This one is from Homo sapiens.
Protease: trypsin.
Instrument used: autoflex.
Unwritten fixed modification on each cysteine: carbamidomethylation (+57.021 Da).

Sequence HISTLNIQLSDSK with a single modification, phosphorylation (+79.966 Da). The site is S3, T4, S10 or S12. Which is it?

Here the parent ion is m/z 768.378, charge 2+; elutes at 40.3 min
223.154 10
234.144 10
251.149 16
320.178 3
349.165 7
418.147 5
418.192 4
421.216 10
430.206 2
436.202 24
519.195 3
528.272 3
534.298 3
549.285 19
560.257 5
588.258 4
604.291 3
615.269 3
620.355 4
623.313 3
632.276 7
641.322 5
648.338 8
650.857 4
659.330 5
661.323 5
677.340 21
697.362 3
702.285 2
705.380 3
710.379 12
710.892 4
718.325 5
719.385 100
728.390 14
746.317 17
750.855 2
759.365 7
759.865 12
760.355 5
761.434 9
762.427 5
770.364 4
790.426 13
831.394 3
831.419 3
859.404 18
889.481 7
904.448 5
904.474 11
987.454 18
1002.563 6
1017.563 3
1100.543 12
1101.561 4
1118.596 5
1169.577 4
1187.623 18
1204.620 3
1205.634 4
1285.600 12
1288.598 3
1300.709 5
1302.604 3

It is on S3, making the peptide HIS[Phospho]TLNIQLSDSK. Ion evidence (b3 at 418.147 and y10 at 1118.596) fits S3, not T4. ion(s): y4 at 436.202, y5 at 549.285 and y6 at 677.340 | fits: S3 | does not fit: S10. The ions y4 at 436.202, y5 at 549.285 and y6 at 677.340 fit S3 and not S12.

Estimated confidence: near certain
Marked peaks: y2 234.14 | y3 349.17 | y4 436.20 | y5 549.29 | y6 677.34 | y7 790.43 | y8 904.47 | y9 1017.56 | y10 1118.60 | y11 1285.60 | b2 251.15 | b3 418.15 | b4 519.20 | b5 632.28 | b6 746.32 | b7 859.40 | b7++ 430.21 | b8 987.45 | b9 1100.54 | b11 1302.60 | y4-H2O 418.19 | y6-H2O 659.33 | y10-NH3 1101.56 | y11-H3PO4 1187.62 | y12-H3PO4 1300.71 | y12-H3PO4++ 650.86 | b4-H3PO4 421.22 | b5-H3PO4 534.30 | b6-H3PO4 648.34 | b7-H3PO4 761.43 | b8-H3PO4 889.48 | b9-H3PO4 1002.56 | b10-H2O 1169.58 | b11-H3PO4 1204.62 | a2 223.15 | a6 718.33 | precursor-H3PO4++ 719.39 | precursor-H2O++ 759.37 | precursor-NH3++ 759.87 | b11-H3PO4 isotope 1205.63